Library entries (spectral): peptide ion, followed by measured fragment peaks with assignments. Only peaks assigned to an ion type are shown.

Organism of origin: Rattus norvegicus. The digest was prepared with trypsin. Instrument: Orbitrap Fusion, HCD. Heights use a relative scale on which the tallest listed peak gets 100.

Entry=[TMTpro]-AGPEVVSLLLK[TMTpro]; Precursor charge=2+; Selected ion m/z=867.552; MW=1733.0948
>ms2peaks
"305.214","43" "tag ion"
"348.256","79" "a1"
"376.251","55" "b1"
"433.273","26" "b2"
"451.320","100" "y1"
"564.404","48" "y2"
"659.368","27" "b4"
"677.488","18" "y3"
"730.441","8" "a5"
"758.436","24" "b5"
"857.505","21" "b6"
"858.507","22" "b6 iso1"
"877.604","12" "y5"
"944.537","11" "b7"
"945.540","12" "b7 iso1"
"1057.618","8" "b8"
"1170.703","10" "b9"
$$$$
Probability correct: 0.99